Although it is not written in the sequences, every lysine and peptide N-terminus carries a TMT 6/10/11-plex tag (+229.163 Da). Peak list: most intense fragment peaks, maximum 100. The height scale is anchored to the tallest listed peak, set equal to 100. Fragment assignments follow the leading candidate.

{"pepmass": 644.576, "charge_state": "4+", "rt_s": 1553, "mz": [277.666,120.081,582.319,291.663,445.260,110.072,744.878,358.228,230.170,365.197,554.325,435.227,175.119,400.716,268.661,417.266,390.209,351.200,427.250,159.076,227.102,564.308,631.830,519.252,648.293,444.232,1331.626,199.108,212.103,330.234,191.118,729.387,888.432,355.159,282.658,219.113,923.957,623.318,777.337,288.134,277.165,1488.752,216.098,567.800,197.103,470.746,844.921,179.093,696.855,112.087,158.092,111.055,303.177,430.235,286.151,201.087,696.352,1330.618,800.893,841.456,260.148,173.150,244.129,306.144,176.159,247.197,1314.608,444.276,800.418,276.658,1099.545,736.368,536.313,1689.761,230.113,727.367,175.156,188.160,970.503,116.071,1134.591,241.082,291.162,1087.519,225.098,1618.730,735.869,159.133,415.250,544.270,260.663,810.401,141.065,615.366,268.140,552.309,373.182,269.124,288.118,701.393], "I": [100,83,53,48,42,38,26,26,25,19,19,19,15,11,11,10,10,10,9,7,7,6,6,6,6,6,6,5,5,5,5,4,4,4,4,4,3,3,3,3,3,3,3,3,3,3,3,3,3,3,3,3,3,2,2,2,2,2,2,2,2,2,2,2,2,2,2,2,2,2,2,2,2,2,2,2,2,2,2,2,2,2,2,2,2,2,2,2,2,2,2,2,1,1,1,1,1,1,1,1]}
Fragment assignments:
175.12,y1
303.18,y2
390.21,y3
519.25,y4
648.29,y5
777.34,y6
1134.59,y7
567.80,y7 2+
631.83,y8 2+
696.35,y9 2+
1488.75,y10
744.88,y10 2+
844.92,y12 2+
888.43,y13 2+
923.96,y14 2+
358.23,b1
445.26,b2
582.32,b3
291.66,b3 2+
729.39,b4
365.20,b4 2+
800.42,b5
400.72,b5 2+
444.23,b6 2+
544.27,b8 2+
158.09,y1-NH3
286.15,y2-NH3
373.18,y3-NH3
623.32,y8-NH3 2+
735.87,y10-H2O 2+
736.37,y10-NH3 2+
800.89,y11-NH3 2+
427.25,b2-H2O
564.31,b3-H2O
282.66,b3-H2O 2+
435.23,b6-H2O 2+
470.75,b7-H2O 2+
330.23,a1
417.27,a2
554.33,a3
701.39,a4
141.07,int. AS-H2O
159.08,int. AS
191.12,int. FA-CO
197.10,int. SH-CO
199.11,int. EP-CO
201.09,int. AE
212.10,int. ASA-H2O
216.10,int. SQ
219.11,int. FA
225.10,int. SH
227.10,int. EP
230.11,int. ASA
288.12,int. SAE
288.13,int. FAS-H2O
306.14,int. FAS
355.16,int. PEQ
615.37,int. EQK
841.46,int. PEQKE
970.50,int. PEQKEE
110.07,imm. H
112.09,imm. R-NH3
120.08,imm. F
230.17,cleaved tag
696.86,y9 2+ M+1
Likeliest peptide: QSHFASAEPEQKEEESQR (99%)
Modified residues: only the fixed ones; Chemical formula: C103[13C]8H173N29[15N]2O39; Order taken from the database: A7-E8

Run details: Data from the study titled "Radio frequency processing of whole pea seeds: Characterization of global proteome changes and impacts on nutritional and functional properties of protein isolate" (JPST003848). The biological material was derived from Lathyrus oleraceus subsp. oleraceus. Recorded for this sample: material: seed protein isolate. Proteolysis: trypsin. Note that the data were acquired on Q Exactive with HCD fragmentation.